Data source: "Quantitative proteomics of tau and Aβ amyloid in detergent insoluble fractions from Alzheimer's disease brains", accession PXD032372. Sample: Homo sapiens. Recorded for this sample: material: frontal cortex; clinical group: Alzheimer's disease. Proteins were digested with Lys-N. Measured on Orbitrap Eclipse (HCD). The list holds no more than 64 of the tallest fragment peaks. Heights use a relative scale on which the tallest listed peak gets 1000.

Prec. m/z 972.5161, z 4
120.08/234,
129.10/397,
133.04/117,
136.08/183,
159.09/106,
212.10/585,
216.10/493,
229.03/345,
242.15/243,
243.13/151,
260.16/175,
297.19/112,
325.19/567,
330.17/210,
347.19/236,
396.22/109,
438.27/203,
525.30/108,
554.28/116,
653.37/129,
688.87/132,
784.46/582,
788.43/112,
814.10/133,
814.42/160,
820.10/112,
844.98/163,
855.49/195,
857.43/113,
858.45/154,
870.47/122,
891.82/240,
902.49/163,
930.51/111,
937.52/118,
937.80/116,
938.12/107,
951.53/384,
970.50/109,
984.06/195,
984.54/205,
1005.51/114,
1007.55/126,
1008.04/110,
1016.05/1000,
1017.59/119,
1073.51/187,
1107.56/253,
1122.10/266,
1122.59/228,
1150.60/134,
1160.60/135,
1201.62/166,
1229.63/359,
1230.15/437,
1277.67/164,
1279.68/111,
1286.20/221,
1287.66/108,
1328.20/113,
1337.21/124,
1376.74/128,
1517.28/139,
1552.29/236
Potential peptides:
1. KRFSM[Oxidation]VVQDGIVKALNVEPDGTGLTC[Carbamidomethyl]SLAPNIISQL | high
Theoretical neutral mass: 3886.0332 Da | Error: +0.5 ppm | Share of listed intensity explained: 62% | Cleavages seen: 15 of 35 | From protein: Peroxiredoxin-5, mitochondrial (PRDX5, P30044) | Protein positions: 179-214 | Organism: Homo sapiens | Order not fixed by the main ion series: K1-D9, G10-I11, K13-A14, N16-V17, P19-D20, T22-G23, T25-L28, P30-I33, Q35-L36
Explained peaks:
- Imm-F, 120.08
- Imm-C(cam), 133.04
- internal PN, 212.10
- internal SQ, 216.10
- y2-H2O, 242.15
- y2-NH3, 243.13
- y2, 260.16
- internal PNI, 325.19
- y3-NH3, 330.17
- y3, 347.19
- internal LAPN, 396.22
- internal PNII, 438.27
- internal PNIIS, 525.30
- b9++, 554.28
- internal PNIISQ, 653.37
- b12++, 688.87
- y7, 784.46
- b14++, 788.43
- b23+++, 820.10
- b15++, 844.98
- y8, 855.49
- b17++, 951.53
- b18-NH3++, 1007.55
- b18++, 1016.05
- b9, 1107.56
- b20++, 1122.10
- b21++, 1150.60
- b23++, 1229.63
- b11, 1277.67
- b24++, 1286.20
- b25-NH3++, 1328.20
- b12, 1376.74
- b29++, 1552.29